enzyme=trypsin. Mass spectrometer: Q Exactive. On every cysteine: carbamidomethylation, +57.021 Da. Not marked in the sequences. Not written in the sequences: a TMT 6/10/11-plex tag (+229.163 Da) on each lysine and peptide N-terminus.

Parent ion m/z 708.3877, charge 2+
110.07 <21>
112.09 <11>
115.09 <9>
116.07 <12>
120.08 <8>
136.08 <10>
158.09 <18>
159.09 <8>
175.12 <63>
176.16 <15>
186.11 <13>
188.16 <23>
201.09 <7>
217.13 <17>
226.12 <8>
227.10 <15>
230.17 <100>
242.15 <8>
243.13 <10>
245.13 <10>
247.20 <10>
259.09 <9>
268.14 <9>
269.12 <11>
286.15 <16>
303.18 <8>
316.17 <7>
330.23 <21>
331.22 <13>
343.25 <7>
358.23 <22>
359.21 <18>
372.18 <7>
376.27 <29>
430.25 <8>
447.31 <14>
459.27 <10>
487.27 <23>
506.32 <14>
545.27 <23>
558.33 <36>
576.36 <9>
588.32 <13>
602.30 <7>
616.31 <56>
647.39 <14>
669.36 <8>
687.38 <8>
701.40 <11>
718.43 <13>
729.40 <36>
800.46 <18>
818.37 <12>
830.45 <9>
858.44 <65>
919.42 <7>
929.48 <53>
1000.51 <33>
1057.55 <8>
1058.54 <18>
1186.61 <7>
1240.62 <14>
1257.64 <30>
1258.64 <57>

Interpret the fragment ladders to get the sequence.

The neutral mass calculated from the precursor m/z 708.3877 and charge 2+ is 1414.761 Da.

The y-ion series, read from the C-terminus, with a start of 19.018 (water plus a proton):
y1 175.12: +156.10 = R
y2 303.18: +128.06 = Q
y? 558.33: +255.15 = a gap, perhaps R + V
y? 687.38: +129.05 = E
y? 800.46: +113.08 = L/I
y? 1058.54: +258.08 = perhaps E + E
Whole peptide (MH+) minus the last y ion: 357.23 = Q with the terminal +229.16

b series (read from the N-terminus; start 1.007, a proton):
b1 358.23: +357.22 = Q with the terminal +229.16
b2 487.27: +129.04 = E
b3 616.31: +129.04 = E
b4 729.40: +113.09 = L/I
b5 858.44: +129.04 = E
b6 929.48: +71.04 = A
b7 1000.51: +71.03 = A
Delta (MH+ - H2O - last b): 397.25 = an unassigned stretch

Joining the ladders at b 1000.51 and y 303.18: 113.09 = L/I

Matched peptide: QEELEAALQR. Calculated mass: 1414.762 Da. These steps cannot tell L from I.

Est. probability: 0.99
Explained peaks:
* 175.12 = y1
* 303.18 = y2
* 558.33 = y5
* 687.38 = y6
* 800.46 = y7
* 1058.54 = y9
* 358.23 = b1
* 487.27 = b2
* 616.31 = b3
* 729.40 = b4
* 858.44 = b5
* 929.48 = b6
* 1000.51 = b7
* 158.09 = y1-NH3
* 286.15 = y2-NH3
* 330.23 = a1
* 459.27 = a2
* 588.32 = a3
* 701.40 = a4
* 830.45 = a5
* 201.09 = internal EA
* 242.15 = internal LQ
* 243.13 = internal EL
* 259.09 = internal EE
* 372.18 = internal EEL
* 112.09 = imm. R-NH3
* 230.17 = cleaved tag